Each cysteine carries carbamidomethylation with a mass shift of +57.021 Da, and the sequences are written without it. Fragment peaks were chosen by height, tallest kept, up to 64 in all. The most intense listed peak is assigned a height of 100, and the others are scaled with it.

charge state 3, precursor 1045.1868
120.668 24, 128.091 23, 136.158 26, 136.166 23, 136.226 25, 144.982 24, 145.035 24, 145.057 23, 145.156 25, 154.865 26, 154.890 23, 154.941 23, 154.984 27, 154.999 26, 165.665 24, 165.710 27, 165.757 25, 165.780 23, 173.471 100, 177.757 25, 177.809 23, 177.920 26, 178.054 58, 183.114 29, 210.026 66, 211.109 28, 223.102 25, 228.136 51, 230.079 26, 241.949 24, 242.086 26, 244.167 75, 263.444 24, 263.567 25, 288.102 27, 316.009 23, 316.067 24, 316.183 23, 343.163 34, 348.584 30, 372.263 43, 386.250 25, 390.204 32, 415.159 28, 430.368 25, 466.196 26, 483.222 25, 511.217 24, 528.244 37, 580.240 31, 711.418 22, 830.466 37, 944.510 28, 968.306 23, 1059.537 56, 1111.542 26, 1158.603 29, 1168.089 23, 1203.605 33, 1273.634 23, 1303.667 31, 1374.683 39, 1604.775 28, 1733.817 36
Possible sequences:
* LNDNASLAIFELVETETDVN(+0.98)NSEEIKPK: 85%
* LNDNASLAIFELVETETDVNN(+0.98)SEEIKPK: 10%
The fragments leave the site open.
Modified residues: deamidation on N20; Molecular formula: C135H217N33O52; Precursor error: +1.1 ppm; Cleavages seen: 15 of 27; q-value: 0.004; Protein: 50S ribosomal protein L17 (rplQ, Q1Q167); Residues: 155-182; Protein's organism: Kuenenia stuttgartiensis; Measured neutral mass: 3132.539 Da
Explained peaks under the best match:
211.109 b2-NH3
228.136 b2
244.167 y2
343.163 b3
372.263 y3
390.204 int. IFE
415.159 int. NDNA
511.217 b5-NH3
528.244 b5
830.466 y7
944.510 y8
1111.542 y19^2+
1158.603 y10
1168.089 y20^2+
1203.605 y21^2+
1273.634 y11
1303.667 y23^2+
1374.683 y12
1604.775 y14
1733.817 y15

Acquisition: The sample was sourced from Candidatus Kuenenia stuttgartensis. Digestion was done with trypsin. The peptide ions were fragmented by HCD; the mass spectrometer was Orbitrap Fusion.